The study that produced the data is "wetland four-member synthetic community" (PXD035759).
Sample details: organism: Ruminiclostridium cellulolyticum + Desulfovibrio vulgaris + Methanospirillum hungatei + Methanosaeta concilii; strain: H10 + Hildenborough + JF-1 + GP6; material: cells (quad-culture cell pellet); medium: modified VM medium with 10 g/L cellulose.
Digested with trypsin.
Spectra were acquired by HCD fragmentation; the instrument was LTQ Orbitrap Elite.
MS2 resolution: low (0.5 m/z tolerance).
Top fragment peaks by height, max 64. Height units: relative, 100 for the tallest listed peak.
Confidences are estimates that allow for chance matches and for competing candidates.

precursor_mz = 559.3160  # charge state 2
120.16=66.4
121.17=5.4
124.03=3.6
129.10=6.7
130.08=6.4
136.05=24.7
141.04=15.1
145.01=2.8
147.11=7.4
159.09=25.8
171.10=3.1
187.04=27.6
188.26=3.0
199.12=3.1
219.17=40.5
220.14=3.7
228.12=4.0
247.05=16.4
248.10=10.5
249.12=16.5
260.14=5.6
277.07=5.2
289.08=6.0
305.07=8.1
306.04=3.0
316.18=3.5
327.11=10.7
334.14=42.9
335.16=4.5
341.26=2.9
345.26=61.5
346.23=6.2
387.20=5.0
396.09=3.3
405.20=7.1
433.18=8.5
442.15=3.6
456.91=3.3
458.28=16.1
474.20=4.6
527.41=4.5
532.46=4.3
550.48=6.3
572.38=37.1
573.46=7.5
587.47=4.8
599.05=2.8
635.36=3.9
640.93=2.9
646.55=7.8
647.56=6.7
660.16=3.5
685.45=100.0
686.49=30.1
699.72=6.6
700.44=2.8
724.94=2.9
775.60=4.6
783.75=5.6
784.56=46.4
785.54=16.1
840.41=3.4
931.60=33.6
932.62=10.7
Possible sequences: {"GEFVINLPTK": "99%"}
Monoisotopic mass: 1116.6179 Da
Mass error: -0.4 ppm
Share of listed intensity explained: 66%
Bond coverage: 7 of 9
Protein's organism: Ruminiclostridium cellulolyticum
Residues the ladder does not order: G1-E2, P8-T9
Assigned peaks:
* 120.16 = imm. F
* 129.10 = y1-H2O
* 147.11 = y1
* 159.09 = a2
* 187.04 = b2
* 316.18 = b3-H2O
* 327.11 = y3-H2O
* 334.14 = b3
* 345.26 = y3
* 405.20 = a4
* 433.18 = b4
* 458.28 = y4
* 572.38 = y5
* 573.46 = y5 isotope
* 685.45 = y6
* 686.49 = y6 isotope
* 784.56 = y7
* 785.54 = y7 isotope
* 931.60 = y8
* 932.62 = y8 isotope